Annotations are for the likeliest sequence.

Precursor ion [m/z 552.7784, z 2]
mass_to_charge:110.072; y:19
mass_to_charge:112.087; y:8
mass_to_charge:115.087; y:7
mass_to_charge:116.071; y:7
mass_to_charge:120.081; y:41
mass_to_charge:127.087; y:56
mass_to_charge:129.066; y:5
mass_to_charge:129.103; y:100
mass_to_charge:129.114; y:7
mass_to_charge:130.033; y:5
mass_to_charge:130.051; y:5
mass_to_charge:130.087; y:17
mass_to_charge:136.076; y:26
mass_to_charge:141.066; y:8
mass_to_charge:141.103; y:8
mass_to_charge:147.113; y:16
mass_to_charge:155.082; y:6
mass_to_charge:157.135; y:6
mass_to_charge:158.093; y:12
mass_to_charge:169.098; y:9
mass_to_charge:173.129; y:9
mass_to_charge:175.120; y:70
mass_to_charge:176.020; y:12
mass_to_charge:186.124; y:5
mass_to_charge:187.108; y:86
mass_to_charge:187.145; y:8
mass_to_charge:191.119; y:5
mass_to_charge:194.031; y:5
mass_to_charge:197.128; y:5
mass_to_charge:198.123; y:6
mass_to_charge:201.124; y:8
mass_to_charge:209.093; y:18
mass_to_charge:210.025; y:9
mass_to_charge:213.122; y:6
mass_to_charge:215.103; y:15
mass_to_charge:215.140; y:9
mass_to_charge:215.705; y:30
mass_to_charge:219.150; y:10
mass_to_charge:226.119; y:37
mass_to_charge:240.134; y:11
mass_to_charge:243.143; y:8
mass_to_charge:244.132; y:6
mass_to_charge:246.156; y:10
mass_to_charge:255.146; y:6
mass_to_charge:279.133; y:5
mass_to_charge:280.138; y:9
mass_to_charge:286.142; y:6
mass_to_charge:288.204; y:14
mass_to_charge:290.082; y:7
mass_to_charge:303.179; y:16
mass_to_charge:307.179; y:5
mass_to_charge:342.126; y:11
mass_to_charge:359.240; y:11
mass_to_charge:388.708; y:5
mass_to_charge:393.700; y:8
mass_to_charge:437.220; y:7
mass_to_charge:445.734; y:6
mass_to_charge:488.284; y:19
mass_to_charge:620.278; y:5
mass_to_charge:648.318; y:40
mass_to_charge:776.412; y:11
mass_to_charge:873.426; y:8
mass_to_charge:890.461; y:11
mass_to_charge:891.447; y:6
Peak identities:
175.120 → y1
246.156 → y2
359.240 → y3
488.284 → y4
648.318 → y5
776.412 → y6
388.708 → y6++
890.461 → y7
445.734 → y7++
215.103 → b2
158.093 → y1-NH3
873.426 → y7-NH3
437.220 → y7-NH3++
187.108 → a2
112.087 → R-NH3 immonium
129.114 → R immonium
Match: DVNKC[Carbamidomethyl]EIAR
Assignment confidence: confident
Could also be: none
PTMs: carbamidomethylation on C5
Formula: C44H77N15O16S
Precursor error: +2.6 ppm
Intensity explained: 33%
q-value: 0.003
Protein: Coronin-1C (CORO1C, Q9ULV4)
Neutral mass: 1103.542 Da
Specificity: one end was not made by the enzyme

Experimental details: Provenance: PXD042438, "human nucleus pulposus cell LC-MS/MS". Biological source: Homo sapiens. The sample: material: nucleus pulposus cells; extract: co-immunoprecipitate, SDS-PAGE in-gel digest. Proteins were cut into peptides with trypsin. Instrument: Q Exactive (fragmentation by HCD).